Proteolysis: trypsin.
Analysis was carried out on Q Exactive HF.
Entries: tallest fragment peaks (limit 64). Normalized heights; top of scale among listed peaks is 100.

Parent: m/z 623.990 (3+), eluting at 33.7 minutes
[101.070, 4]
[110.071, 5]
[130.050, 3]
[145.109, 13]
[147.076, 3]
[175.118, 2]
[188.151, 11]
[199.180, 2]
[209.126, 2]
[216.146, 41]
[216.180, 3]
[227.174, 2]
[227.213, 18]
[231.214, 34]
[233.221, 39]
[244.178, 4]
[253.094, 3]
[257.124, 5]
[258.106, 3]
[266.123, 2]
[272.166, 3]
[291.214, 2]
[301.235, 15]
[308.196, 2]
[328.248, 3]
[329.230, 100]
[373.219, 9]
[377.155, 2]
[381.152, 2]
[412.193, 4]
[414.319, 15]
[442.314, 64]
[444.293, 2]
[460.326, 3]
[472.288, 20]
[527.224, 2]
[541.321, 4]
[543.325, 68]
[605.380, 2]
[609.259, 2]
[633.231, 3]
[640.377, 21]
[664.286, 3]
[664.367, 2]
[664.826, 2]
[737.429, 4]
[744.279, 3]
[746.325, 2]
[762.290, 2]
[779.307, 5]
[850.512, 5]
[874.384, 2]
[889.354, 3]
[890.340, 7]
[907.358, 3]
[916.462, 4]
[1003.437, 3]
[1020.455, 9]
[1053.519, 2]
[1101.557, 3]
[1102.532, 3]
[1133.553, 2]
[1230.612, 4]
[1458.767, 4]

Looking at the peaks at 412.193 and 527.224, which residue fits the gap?
Delta = 115.031; match: aspartate (D) (residue mass 115.027).

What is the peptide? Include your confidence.
* (+144.10)-VEVAPPLLQDHDHQQ | high, 99%

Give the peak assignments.
147.08 [y(1)], 412.19 [y(3)], 527.22 [y(4)], 779.31 [y(6)], 907.36 [y(7)], 1020.46 [y(8)], 244.18 [b(1)], 373.22 [b(2)], 472.29 [b(3)], 543.33 [b(4)], 640.38 [b(5)], 737.43 [b(6)], 850.51 [b(7)], 1458.77 [b(12)], 130.05 [y(1)-NH3], 257.12 [y(2)-H2O], 258.11 [y(2)-NH3], 381.15 [y(6)-H2O++], 889.35 [y(7)-H2O], 890.34 [y(7)-NH3], 216.18 [a(1)], 444.29 [a(3)], 308.20 [internal-PPL], 664.37 [internal-PPLLQD], 101.07 [Q immonium], 110.07 [H immonium], 145.11 [intact tag]

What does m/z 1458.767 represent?
The m/z 1458.767 peak is b(12), meaning the first 12 residues (VEVAPPLLQDHD), charge 1+.

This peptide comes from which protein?
Uncharacterized protein (TRITD_1Av1G221140, A0A9R0QGU3, Triticum turgidum), residues 134 to 148; the same sequence is also encoded elsewhere (other genes: 1).

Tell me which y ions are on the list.
y1, y3, y4, y6, y7 and y8.